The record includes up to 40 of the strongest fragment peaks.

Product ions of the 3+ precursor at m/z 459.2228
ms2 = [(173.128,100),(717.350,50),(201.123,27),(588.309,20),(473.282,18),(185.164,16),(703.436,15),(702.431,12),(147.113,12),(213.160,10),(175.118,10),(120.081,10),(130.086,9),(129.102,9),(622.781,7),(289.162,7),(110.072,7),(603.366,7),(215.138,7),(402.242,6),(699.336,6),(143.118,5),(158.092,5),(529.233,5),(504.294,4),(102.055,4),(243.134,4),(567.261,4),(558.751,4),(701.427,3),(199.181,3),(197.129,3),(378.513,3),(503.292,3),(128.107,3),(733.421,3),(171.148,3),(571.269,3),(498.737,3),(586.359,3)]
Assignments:
- 201.12: y2-17
- 147.11: y1
- 130.09: y1-17
- 129.10: y1-18
- 622.78: y12-18^2
- 110.07: immonium H
- 215.14: a2
- 529.23: b10^2
- 102.06: immonium E
- 243.13: b2
- 567.26: y11^2
- 558.75: y11-17^2
- 378.51: y11^3
- 498.74: y10^2
Sequence: IEHPGLSIGDTAK + a calcium ion in place of two protons (+37.947 Da) (site open)
ID confidence: tentative

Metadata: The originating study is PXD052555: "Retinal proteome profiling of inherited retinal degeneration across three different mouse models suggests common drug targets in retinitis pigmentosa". Species of origin: Mus musculus. Sample conditions: material: retina; genotype: wild type; health: healthy; time: postnatal day 38; setting: dark rearing to postnatal day 28, then cyclic light rearing for 9 days; sex: male. The enzyme used for digestion was trypsin. Acquisition details: instrument Q Exactive, fragmentation HCD.